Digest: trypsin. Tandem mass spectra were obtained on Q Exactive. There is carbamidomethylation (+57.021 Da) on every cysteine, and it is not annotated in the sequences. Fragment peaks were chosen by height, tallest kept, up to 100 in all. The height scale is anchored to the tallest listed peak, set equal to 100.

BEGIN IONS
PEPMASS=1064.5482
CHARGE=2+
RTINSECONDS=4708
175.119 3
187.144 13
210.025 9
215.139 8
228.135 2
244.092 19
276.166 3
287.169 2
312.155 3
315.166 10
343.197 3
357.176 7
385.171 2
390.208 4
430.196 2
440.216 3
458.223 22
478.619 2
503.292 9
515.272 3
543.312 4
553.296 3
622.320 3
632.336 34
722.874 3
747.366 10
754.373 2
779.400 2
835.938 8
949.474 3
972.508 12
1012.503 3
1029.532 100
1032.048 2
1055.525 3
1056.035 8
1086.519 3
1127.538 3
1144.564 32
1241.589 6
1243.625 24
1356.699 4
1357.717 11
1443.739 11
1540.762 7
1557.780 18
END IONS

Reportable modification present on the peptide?
Negative.

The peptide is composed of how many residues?
A total of 19 residues.

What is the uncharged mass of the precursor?
Subtract 1.00728 from the m/z and multiply the result by 2: 2127.082 Da.

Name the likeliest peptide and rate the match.
TLQDINSLVDGPKDEINTR
Match confidence: almost certain, 99%
Other contenders: nothing close

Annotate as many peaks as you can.
175.119 [y1], 187.144 [a2], 215.139 [b2], 228.135 [internal IN], 244.092 [internal QD], 276.166 [y2], 315.166 [internal INS], 343.197 [b3], 357.176 [internal LQD], 390.208 [y3], 430.196 [internal DINS], 440.216 [b4-H2O], 458.223 [b4], 503.292 [y4], 515.272 [y9^2], 553.296 [b5-H2O], 622.320 [y11^2], 632.336 [y5], 747.366 [y6], 754.373 [b7-H2O], 779.400 [y14^2], 835.938 [y15^2], 972.508 [y8], 1012.503 [y9-NH3], 1029.532 [y9], 1056.035 [prec-NH3^2], 1127.538 [y10-NH3], 1144.564 [y10], 1243.625 [y11], 1356.699 [y12], 1443.739 [y13], 1540.762 [y14-NH3], 1557.780 [y14]

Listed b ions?
b2, b3 and b4.

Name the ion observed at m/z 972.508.
At m/z 972.508: y8, corresponding to the last 8 residues (PKDEINTR), charge 1+.

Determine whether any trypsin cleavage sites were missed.
After K13; 1 in total.